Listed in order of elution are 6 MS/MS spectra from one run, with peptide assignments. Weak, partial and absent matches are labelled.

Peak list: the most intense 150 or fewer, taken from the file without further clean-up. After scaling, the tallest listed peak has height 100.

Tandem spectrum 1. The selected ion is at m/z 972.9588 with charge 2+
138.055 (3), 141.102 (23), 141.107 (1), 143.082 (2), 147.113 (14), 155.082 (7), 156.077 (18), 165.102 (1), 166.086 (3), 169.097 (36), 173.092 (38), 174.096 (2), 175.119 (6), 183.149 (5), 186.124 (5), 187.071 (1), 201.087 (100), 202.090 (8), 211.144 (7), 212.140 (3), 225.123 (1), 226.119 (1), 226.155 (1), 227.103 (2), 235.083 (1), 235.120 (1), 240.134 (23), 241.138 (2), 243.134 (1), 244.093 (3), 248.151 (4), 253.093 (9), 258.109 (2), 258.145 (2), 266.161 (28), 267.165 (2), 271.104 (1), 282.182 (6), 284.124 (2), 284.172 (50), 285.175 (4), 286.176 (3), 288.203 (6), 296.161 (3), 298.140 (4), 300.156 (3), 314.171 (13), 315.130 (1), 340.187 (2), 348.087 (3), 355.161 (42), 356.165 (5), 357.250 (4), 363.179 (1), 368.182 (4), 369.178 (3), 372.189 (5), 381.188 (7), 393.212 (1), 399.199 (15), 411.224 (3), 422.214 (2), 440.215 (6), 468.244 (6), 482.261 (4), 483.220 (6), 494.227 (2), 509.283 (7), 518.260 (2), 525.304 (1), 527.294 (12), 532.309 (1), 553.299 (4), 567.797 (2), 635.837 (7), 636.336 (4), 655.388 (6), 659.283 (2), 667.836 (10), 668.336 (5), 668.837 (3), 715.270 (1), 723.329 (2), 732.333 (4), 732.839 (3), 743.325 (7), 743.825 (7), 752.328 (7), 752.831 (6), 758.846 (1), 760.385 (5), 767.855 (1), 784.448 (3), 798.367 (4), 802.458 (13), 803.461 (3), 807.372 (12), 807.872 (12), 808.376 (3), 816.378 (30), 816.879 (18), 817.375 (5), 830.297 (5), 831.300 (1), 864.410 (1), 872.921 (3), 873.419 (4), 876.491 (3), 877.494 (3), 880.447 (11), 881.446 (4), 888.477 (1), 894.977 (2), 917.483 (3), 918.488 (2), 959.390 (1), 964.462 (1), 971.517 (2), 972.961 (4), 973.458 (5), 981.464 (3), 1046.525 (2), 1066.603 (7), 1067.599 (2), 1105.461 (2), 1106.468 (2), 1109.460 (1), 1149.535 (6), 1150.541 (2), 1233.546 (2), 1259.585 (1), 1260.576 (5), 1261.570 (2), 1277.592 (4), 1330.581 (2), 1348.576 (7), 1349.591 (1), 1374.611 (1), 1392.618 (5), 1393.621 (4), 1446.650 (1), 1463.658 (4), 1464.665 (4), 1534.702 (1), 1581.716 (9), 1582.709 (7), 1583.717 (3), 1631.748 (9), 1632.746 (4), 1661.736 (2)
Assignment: AELPAADQCEDFKKDHK (99%)
PTMs: none | Theoretical neutral mass: 1943.9047 Da | Precursor error: -0.9 ppm | Matched intensity: 72% | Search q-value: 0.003 | Measured neutral mass: 1943.903 Da | Order not fixed by the main ion series: A1-E2
Peak annotations:
b_2	201.087
y_2	284.172
int. PAAD	355.161
a_2	173.092
int. PA	169.097
y_14^2	816.378
y_2-18	266.161
int. PA-28	141.102
int. PAA	240.134
y_14^2 iso1	816.879
y_3	399.199
y_1	147.113
b_3	314.171
y_6	802.458
y_14-18^2 iso1	807.872
y_14-18^2	807.372
y_4	527.294
int. DH	253.093
y_14	1631.748
b_2 iso1	202.090
int. LP	211.144
y_4-18	509.283
y_3-18	381.188
int. LPA	282.182
y_5	655.388
int. PAADQ	483.220
y_9	1149.535
y_11	1392.618
y_14^2 iso2	817.375
p^2 iso1	973.458
int. PAAD iso1	356.165
y_10-17	1260.576
int. LP-28	183.149
y_11 iso1	1393.621
y_15^2 iso1	873.419
b_5	482.261
y_14 iso1	1632.746
p^2	972.961
y_2 iso1	285.175
b_6	553.299
y_12	1463.658
y_12 iso1	1464.665
y_12^2	732.333
y_10	1277.592
y_6-18	784.448
int. DQ	244.093
int. CED	348.087
y_15^2	872.921
b_4	411.224
b_3-18	296.161
y_7	917.483
y_6 iso1	803.461
y_14-18^2 iso2	808.376
y_12^2 iso1	732.839
y_8	1046.525
int. ELP	340.187
y_9 iso1	1150.541
int. AAD	258.109
int. PAA iso1	241.138
y_10-17 iso1	1261.570
y_7 iso1	918.488
int. AA	143.082
a_2 iso1	174.096
y_2-18 iso1	267.165
b_15	1661.736
y_12-18^2	723.329
y_10-18	1259.585
b_4-18	393.212
y_13-18^2	758.846
int. AD	187.071
y_13^2	767.855
int. EL	243.134
y_13	1534.702
int. ADQ	315.130
a_6	525.304
int. EL-18	225.123
y_15-17^2	864.410
y_11-18	1374.611

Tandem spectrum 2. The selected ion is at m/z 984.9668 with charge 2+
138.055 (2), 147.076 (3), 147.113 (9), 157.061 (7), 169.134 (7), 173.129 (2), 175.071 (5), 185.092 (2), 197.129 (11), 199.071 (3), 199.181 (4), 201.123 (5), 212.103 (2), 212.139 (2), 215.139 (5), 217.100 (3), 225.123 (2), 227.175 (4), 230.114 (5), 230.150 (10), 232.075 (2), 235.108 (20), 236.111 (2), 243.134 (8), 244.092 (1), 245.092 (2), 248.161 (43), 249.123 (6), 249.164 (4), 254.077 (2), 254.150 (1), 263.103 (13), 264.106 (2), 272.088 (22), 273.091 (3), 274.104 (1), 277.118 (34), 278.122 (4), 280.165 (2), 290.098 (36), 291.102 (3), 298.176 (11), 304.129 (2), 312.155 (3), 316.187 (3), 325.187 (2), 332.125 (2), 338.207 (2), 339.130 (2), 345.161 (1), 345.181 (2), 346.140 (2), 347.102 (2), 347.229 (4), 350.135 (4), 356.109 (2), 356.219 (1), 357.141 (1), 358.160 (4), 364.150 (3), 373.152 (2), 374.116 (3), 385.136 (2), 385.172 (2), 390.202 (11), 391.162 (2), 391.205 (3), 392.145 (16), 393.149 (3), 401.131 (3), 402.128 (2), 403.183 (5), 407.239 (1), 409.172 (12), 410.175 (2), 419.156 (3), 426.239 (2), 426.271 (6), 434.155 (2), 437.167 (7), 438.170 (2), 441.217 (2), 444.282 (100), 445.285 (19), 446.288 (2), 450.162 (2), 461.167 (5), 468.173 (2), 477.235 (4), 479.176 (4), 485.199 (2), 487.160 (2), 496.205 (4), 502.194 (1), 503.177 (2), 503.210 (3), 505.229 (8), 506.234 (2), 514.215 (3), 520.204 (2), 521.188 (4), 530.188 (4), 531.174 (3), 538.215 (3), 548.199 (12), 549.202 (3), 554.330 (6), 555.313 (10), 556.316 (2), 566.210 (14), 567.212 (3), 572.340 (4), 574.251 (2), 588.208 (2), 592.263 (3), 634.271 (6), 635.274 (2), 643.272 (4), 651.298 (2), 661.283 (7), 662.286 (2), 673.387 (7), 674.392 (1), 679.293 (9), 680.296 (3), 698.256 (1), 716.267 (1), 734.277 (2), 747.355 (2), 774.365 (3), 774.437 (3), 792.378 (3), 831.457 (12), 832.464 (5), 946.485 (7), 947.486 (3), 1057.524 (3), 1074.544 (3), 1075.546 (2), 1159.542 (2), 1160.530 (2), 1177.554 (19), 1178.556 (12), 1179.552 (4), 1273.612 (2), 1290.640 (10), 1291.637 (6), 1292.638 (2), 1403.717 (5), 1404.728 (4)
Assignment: SSDFELLCQDGTTQPVTK (99%)
PTMs: none | Theoretical neutral mass: 1967.9146 Da | Precursor error: +2.2 ppm | Matched intensity: 85% | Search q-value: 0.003 | Measured neutral mass: 1967.919 Da | Order not fixed by the main ion series: none
Peak annotations:
y_4	444.282
y_2	248.161
b_3	290.098
int. FE	277.118
b_3-18	272.088
int. DF-28	235.108
y_11	1177.554
y_4 iso1	445.285
int. DFE	392.145
b_5	566.210
int. DF	263.103
y_8	831.457
b_5-18	548.199
a_4	409.172
y_11 iso1	1178.556
int. PVT	298.176
int. FEL	390.202
int. PV	197.129
y_12	1290.640
y_5-17	555.313
y_2-18	230.150
b_6	679.293
y_1	147.113
int. DFEL	505.229
int. EL	243.134
b_6-18	661.283
b_2-18	157.061
b_4	437.167
int. PV-28	169.134
y_9	946.485
y_6	673.387
y_12 iso1	1291.637
int. FE-28	249.123
y_4-18	426.271
y_5-18	554.330
b_2	175.071
y_8 iso1	832.464
y_13	1403.717
int. EL-28	215.139
int. VT	201.123
int. TQ	230.114
int. LL-28	199.181
int. SDFE	479.176
y_5	572.340
y_2 iso1	249.164
y_3	347.229
y_11 iso2	1179.552
int. SDF	350.135
int. FE iso1	278.122
y_13 iso1	1404.728
int. LL	227.175
a_5	538.215
b_6 iso1	680.296
y_10	1074.544
a_2	147.076
b_5 iso1	567.212
y_10-17	1057.524
b_4-18	419.156
y_9 iso1	947.486
int. LC	217.100
b_3-18 iso1	273.091
b_3 iso1	291.102
b_7-18	774.365
b_5-18 iso1	549.202
int. FEL iso1	391.205
b_7	792.378
y_7	774.437
int. DFE iso1	393.149
int. SDF-18	332.125
a_6	651.298
b_6-18 iso1	662.286
int. CQD	347.102
int. QPV	325.187
a_4 iso1	410.175
int. DF iso1	264.106
y_4 iso2	446.288
int. DF-28 iso1	236.111
int. CQ	232.075
y_11-17	1160.530
y_12 iso2	1292.638
int. ELL-18	338.207
int. TQ-18	212.103
y_5-17 iso1	556.316
y_11-18	1159.542
int. PVT-18	280.165
int. EL-18	225.123
y_10 iso1	1075.546
b_4 iso1	438.170
int. VT-28	173.129
int. DFEL iso1	506.234
y_12-17	1273.612
int. ELL	356.219
int. LCQ	345.161
int. QD	244.092
y_6 iso1	674.392
int. DGT	274.104

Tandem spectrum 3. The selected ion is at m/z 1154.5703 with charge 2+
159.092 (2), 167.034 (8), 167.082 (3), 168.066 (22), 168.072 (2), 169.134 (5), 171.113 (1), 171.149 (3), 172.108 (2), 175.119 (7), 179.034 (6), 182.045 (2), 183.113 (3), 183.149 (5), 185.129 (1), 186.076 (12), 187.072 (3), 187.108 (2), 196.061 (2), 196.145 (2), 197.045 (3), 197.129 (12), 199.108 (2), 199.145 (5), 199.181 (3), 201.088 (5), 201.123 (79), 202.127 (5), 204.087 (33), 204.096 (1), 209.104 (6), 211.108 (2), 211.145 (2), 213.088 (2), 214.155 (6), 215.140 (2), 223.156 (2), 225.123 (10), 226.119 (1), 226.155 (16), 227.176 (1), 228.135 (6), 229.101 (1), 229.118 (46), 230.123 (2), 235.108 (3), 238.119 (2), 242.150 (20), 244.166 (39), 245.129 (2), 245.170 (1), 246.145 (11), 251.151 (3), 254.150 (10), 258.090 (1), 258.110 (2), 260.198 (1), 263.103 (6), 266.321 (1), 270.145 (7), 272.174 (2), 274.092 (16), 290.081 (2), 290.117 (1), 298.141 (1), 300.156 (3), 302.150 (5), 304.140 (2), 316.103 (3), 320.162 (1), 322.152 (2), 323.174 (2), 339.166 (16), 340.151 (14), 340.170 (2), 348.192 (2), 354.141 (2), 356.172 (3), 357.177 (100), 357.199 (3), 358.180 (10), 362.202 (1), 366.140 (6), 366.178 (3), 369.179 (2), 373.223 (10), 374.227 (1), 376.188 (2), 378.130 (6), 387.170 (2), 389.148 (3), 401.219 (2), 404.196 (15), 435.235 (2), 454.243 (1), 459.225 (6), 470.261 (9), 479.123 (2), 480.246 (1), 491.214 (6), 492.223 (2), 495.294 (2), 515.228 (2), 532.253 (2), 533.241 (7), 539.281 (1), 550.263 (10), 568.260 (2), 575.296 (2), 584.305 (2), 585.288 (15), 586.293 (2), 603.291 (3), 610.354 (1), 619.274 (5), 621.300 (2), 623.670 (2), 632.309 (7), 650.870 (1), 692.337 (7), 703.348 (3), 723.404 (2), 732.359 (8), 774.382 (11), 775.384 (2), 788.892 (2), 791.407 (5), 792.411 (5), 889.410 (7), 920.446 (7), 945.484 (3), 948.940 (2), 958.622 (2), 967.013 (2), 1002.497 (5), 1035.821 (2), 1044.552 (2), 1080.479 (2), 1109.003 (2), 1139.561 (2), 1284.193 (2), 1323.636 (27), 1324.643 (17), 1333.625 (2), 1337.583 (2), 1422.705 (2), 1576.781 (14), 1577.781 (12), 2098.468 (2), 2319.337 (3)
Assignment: N(deam)IQLDFPGVPSHLDAAVEC(cam)PK (60%); else NIQ(deam)LDFPGVPSHLDAAVEC(cam)PK (35%)
Measured neutral mass: 2307.126 Da
Peak annotations (first sequence):
b_3	357.177
a_2	201.123
b_2	229.118
y_2	244.166
y_12	1323.636
int. IQ	242.150
y_12 iso1	1324.643
b_3-18	339.166
y_2-18	226.155
y_3	404.196
b_5	585.288
b_3-17	340.151
y_15	1576.781
y_15 iso1	1577.781
int. VP	197.129
y_7	774.382
int. PSHLD	550.263
b_3 iso1	358.180
int. PGV	254.150
b_4	470.261
b_6	732.359
y_5	632.309
y_8	889.410
y_4	533.241
int. IQ-28	214.155
int. DF	263.103
int. VP-28	169.134
a_2 iso1	202.127
int. FPG	302.150
y_9	1002.497
int. HL	251.151
int. DF-28	235.108
int. HLD	366.178
y_6	703.348
int. VEC(cam)	389.148
int. DA	187.072
int. LDA	300.156
y_4-18	515.228
int. PGVPSH	575.296
int. PSHL	435.235
y_10	1139.561
int. PSH	322.152
y_7 iso1	775.384
int. LDF	376.188
int. PSHLDA	621.300
int. EC(cam)	290.081
b_2 iso1	230.123
y_13	1422.705
b_5 iso1	586.293
int. FPGV	401.219
int. HL-28	223.156
int. FP	245.129
b_5-17	568.260
b_2-18	211.108
y_3-17	387.170
b_3-18 iso1	340.170
y_15^2	788.892
int. DAA	258.110
int. PSH-18	304.140
int. C(cam)P	258.090
int. AV	171.113
y_2 iso1	245.170

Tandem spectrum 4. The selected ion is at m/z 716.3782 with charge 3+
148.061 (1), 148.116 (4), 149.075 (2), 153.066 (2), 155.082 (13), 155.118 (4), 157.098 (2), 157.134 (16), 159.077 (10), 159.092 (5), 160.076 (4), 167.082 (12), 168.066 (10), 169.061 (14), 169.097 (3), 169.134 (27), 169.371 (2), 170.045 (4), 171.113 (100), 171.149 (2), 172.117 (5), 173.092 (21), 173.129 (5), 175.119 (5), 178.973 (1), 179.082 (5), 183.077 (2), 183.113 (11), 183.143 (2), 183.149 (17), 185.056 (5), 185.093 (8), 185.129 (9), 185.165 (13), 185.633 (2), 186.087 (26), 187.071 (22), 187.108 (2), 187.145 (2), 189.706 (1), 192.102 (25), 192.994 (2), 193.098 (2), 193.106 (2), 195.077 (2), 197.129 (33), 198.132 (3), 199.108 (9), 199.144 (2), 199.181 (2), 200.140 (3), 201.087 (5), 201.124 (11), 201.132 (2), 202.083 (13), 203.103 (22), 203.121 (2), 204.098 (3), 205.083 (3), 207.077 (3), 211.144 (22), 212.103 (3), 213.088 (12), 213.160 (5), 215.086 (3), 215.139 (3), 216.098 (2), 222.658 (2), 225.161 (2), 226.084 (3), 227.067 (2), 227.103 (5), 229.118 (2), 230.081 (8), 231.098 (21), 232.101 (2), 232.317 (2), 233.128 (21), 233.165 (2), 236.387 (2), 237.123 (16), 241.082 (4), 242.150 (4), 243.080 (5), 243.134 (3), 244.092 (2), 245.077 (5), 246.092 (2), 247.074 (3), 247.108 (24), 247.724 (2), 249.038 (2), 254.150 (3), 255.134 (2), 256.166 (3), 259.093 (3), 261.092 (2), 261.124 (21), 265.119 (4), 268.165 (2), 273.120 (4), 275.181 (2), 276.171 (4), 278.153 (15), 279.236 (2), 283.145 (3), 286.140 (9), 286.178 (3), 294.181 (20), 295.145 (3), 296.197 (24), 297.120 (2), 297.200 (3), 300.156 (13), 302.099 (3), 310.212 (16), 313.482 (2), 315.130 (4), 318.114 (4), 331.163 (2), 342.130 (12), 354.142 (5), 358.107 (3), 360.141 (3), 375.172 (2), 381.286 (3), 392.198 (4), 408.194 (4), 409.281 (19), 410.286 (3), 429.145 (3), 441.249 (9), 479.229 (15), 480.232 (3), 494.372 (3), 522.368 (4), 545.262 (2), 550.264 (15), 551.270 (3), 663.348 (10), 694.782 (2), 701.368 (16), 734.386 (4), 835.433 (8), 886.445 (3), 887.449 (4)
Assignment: LPVVLPEDEGVYTALASNMK picked at isotope +1 (99%)
PTMs: none | Theoretical neutral mass: 2145.1028 Da | Matched intensity: 17% | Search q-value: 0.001 | Measured neutral mass: 2146.113 Da (M+1 peak) | Order not fixed by the main ion series: L1-P2, P6-Y12, M19-K20
Peak annotations:
b_2	211.144
y_2-17	261.124
b_4	409.281
a_2	183.149
b_3	310.212
y_4	479.229
y_2	278.153
y_5	550.264
y_6	663.348
y_8	835.433
y_3	392.198
b_5	522.368
y_7	734.386
a_5	494.372
a_4	381.286
y_5 iso1	551.270
y_4 iso1	480.232
b_4 iso1	410.286
y_3-17	375.172

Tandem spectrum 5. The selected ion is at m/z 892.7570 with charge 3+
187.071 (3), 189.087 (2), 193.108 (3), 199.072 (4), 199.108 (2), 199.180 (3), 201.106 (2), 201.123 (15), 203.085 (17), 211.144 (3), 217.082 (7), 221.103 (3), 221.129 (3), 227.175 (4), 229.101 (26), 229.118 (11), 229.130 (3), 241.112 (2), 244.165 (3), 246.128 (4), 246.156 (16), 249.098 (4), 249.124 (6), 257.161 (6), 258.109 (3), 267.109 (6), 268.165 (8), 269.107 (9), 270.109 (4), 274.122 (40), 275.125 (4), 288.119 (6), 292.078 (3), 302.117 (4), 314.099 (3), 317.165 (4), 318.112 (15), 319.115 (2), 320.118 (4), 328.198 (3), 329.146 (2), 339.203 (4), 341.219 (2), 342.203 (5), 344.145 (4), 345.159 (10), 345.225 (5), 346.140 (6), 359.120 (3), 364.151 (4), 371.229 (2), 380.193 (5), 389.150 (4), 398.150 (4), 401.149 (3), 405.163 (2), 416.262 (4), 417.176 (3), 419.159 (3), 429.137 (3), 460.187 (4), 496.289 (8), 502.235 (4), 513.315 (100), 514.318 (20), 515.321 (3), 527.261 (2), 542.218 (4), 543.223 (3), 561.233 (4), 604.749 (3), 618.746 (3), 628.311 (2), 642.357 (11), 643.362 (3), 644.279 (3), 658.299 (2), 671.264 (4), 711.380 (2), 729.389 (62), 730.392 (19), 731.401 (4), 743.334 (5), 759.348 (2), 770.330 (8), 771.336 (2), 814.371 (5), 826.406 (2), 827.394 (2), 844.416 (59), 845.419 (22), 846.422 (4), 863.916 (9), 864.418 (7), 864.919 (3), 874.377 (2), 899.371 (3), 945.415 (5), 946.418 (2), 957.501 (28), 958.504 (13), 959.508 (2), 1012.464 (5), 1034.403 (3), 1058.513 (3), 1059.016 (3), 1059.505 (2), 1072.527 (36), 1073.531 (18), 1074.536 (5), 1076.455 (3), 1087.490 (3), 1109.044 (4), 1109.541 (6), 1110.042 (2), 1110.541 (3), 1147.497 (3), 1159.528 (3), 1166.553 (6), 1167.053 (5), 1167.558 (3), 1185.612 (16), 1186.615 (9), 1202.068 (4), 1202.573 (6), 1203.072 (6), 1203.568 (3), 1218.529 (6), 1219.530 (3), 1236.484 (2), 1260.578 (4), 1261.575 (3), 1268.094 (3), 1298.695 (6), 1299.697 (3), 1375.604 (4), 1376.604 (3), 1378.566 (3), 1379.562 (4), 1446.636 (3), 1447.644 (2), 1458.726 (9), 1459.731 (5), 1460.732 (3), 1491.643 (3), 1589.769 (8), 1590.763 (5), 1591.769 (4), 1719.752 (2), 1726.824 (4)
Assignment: AAMADTFLEHMC(cam)LLDIDSEPAVAR (98%)
PTMs: carbamidomethylation on C12 | Theoretical neutral mass: 2675.2393 Da | Precursor error: +3.7 ppm | Matched intensity: 84% | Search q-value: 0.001 | Measured neutral mass: 2675.249 Da | Peptide ends: one end was not made by the enzyme | Order not fixed by the main ion series: A1-M3, F7-E9, A23-R24
Peak annotations:
y_5	513.315
y_7	729.389
y_8	844.416
b_3	274.122
y_10	1072.527
y_9	957.501
y_8 iso1	845.419
y_5 iso1	514.318
y_7 iso1	730.392
y_10 iso1	1073.531
int. AM	203.085
y_11	1185.612
y_2	246.156
int. LD-28	201.123
int. MAD	318.112
y_9 iso1	958.504
int. LD	229.118
y_6	642.357
b_4	345.159
y_13	1458.726
y_15^2	863.916
y_11 iso1	1186.615
int. HM	269.107
y_14	1589.769
y_5-17	496.289
int. PAV	268.165
y_15^2 iso1	864.418
int. DT	217.082
int. EH	267.109
int. DTF-18	346.140
int. ADT	288.119
y_21^2 iso2	1203.072
y_12	1298.695
y_20^2	1166.553
b_11	1218.529
y_5^2	257.161
y_19^2 iso1	1109.541
y_21^2 iso1	1202.573
int. TF	249.124
y_3	345.225
y_10 iso2	1074.536
y_20^2 iso1	1167.053
int. LEH	380.193
int. LLD	342.203
y_13 iso1	1459.731
y_14 iso1	1590.763
int. EH-18	249.098
int. ADT-18	270.109
y_8 iso2	846.422
a_3	246.128
int. C(cam)LLD	502.235
y_4	416.262
b_3 iso1	275.125
int. PAVA	339.203
a_4	317.165
int. DTF	364.151
y_14 iso2	1591.769
b_5	460.187
y_15	1726.824
y_21^2	1202.068
int. LL	227.175
int. EHM	398.150
b_12 iso1	1379.562
b_6	561.233
int. DT-18	199.072
int. HMC(cam)L	542.218
y_7 iso2	731.401
y_19^2	1109.044
int. DID	344.145
int. AMAD	389.150
int. LL-28	199.180
y_2-17	229.130
b_10	1087.490
y_15^2 iso2	864.919
int. TF-28	221.129
y_12 iso1	1299.697
y_13 iso2	1460.732
int. MADT	419.159
int. MC(cam)	292.078
y_5 iso2	515.321
b_12	1378.566
y_20^2 iso2	1167.558
b_13	1491.643
y_3-17	328.198
y_19^2 iso3	1110.541
y_21^2 iso3	1203.568
b_11 iso1	1219.530
int. HMC(cam)	429.137
y_6 iso1	643.362
y_18^2	1058.513
y_18^2 iso1	1059.016
int. AD	187.071
int. DT-28	189.087
y_8-17	827.394
y_8-18	826.406
int. MAD iso1	319.115
y_7-18	711.380
y_19^2 iso2	1110.042
y_9 iso2	959.508
int. HM-28	241.112
int. MC(cam)L	405.163
b_15	1719.752
int. FLEH	527.261

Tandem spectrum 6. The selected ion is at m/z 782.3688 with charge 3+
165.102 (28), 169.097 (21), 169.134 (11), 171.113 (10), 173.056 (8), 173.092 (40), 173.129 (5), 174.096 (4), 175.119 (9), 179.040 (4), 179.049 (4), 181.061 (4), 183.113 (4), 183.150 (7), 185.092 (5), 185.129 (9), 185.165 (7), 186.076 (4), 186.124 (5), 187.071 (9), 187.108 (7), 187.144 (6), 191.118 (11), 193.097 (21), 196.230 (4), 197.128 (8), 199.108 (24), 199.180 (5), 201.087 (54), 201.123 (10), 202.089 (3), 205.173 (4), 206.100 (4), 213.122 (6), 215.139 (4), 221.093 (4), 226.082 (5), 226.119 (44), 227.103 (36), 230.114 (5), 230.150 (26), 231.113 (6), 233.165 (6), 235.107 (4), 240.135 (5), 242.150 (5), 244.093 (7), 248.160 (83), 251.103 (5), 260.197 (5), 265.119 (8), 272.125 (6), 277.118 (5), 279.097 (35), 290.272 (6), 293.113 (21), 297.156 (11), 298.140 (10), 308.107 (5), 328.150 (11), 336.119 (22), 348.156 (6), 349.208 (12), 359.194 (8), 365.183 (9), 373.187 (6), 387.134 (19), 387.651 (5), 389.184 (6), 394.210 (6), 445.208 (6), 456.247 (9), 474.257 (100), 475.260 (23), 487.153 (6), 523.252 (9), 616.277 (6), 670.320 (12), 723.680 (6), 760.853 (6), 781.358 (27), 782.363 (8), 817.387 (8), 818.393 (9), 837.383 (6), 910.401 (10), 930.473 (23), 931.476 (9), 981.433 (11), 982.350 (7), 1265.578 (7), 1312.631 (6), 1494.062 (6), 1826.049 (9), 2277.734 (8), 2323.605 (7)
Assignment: FPQPAQ(deam)FIYDGVAEFC(cam)PETK (80%)
Measured neutral mass: 2344.085 Da
Peak annotations:
y_4	474.257
y_2	248.160
y_2-18	230.150
b_8	930.473
y_4 iso1	475.260
int. YDG	336.119
int. C(cam)PE	387.134
b_6	670.320
int. PET	328.150
int. QPA	297.156
y_8	981.433
int. PAQ(deam)	298.140
y_7	910.401
y_4-18	456.247
b_8 iso1	931.476
int. PQPAQ(deam)	523.252
p^3	782.363
y_3-18	359.194
b_7	817.387
b_11	1265.578
int. AQ(deam)F	348.156
y_5-18	616.277
int. PQPA	394.210
b_3	373.187
int. PAQ(deam)F	445.208
int. DGV	272.125

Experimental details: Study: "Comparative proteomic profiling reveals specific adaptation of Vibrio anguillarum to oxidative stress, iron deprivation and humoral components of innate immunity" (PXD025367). The study examines how the fish pathogen Vibrio anguillarum adapts its proteome to conditions mimicking vibriosis: growth phase, oxidative stress, iron limitation and exposure to salmon serum (complement). Cell pellets and secretomes were profiled by label-free proteomics. The sample: organism: Vibrio anguillarum. Proteolytic enzyme: trypsin. Fragmentation was carried out by HCD, with Q Exactive as the instrument.